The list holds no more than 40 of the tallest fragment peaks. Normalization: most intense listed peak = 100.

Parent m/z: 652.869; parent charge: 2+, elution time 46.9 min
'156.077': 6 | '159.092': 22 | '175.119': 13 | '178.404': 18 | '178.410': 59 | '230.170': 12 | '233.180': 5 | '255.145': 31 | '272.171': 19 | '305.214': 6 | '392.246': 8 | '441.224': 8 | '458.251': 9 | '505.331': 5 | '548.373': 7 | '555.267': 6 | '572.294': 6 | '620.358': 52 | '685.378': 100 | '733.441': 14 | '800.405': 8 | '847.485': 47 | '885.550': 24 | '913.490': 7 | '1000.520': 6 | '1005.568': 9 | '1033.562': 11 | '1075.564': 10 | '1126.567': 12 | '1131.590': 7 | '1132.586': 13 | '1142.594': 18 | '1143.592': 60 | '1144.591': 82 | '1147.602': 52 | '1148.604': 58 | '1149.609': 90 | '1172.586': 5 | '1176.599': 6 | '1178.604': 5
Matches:
1. (tmtpro)-SLDINWPR, 99%
PTMs: a TMTpro tag on the N-terminus | Molecular formula: C53[13C]7H94N14[15N]2O16 | Intensity explained: 41% | Cleavages seen: 7 of 7 | From protein: Lethal(2) giant larvae protein homolog 1 (LLGL1, Q15334) | Species: Homo sapiens | Precursor neutral mass: 1303.723 Da | Peptide ends: one end was not made by the enzyme
Marked peaks:
| m/z | ion |
|---|---|
| 175.12 | y1 |
| 272.17 | y2 |
| 458.25 | y3 |
| 572.29 | y4 |
| 685.38 | y5 |
| 800.41 | y6 |
| 913.49 | y7 |
| 392.25 | b1 |
| 505.33 | b2 |
| 620.36 | b3 |
| 733.44 | b4 |
| 847.49 | b5 |
| 1033.56 | b6 |
| 255.15 | y2-NH3 |
| 441.22 | y3-NH3 |
| 555.27 | y4-NH3 |
| 1005.57 | a6 |
| 159.09 | immonium W |
| 305.21 | intact tag |

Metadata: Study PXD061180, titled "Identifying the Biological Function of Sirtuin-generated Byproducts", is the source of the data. Sample source (organism): Homo sapiens. Recorded for this sample: strain: HCT116; material: cell lysate; extract: soluble fraction after 48-58 °C heat gradient; multiplexed treatments: water control, O-acetyl-ADP-ribose, ADP-ribose, nicotinamide, NAD, AMP (1 mM each). Protease: trypsin. Instrument: Orbitrap Fusion Lumos (fragmentation by HCD).